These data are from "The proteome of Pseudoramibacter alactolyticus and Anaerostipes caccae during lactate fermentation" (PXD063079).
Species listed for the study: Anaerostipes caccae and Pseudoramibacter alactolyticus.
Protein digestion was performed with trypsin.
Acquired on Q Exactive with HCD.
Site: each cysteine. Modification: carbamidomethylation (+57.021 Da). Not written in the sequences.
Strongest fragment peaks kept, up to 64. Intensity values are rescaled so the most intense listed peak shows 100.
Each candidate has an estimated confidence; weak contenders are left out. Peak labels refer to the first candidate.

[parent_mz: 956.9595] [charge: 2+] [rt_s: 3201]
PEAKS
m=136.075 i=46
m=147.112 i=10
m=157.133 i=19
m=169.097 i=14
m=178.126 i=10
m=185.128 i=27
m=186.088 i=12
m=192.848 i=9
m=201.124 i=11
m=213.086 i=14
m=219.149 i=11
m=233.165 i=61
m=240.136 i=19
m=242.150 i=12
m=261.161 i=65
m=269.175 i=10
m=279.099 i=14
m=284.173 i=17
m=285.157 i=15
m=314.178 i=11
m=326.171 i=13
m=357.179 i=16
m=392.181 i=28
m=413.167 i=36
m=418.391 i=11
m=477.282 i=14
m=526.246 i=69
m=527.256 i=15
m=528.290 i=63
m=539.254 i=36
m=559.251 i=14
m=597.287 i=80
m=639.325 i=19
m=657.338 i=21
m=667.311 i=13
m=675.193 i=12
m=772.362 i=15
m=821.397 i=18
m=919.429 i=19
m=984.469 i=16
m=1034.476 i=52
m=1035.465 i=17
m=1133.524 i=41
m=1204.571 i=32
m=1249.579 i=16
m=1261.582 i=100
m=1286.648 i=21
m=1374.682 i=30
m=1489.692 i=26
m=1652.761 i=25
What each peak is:
- 147.112: y1 +K
- 284.173: y2 +H
- 528.290: y4 +PF
- 657.338: y5 +E
- 772.362: y6 +D
- 919.429: y7 +F
- 1034.476: y8 +D
- 1133.524: y9 +V
- 1204.571: y10 +A
- 1261.582: y11 +G
- 1374.682: y12 +I
- 1489.692: y13 +D
- 1652.761: y14 +Y
- 261.161: b2 +FL
- 539.254: b4 +YD
- 639.325: y5-18
- 233.165: a2
- 242.150: int. IGA
- 279.099: int. YD
- 357.179: int. DIGA
- 392.181: int. LYD
- 136.075: immonium Y
Best candidate: FLYDIGAVDFDEPFHK
P(correct): 0.99
Also possible: n/a
PTMs: none | Molecular formula: C92H125N19O26 | Precursor error: +0.1 ppm | Intensity explained: 58% | Bonds covered: 13 of 15 | Protein: Leucine--tRNA ligase (leuS, B0MC69) | Position in protein: 554-569 | Taxon: Anaerostipes caccae | Precursor neutral mass: 1911.904 Da | Order not fixed by the main ion series: F1-L2, P13-F14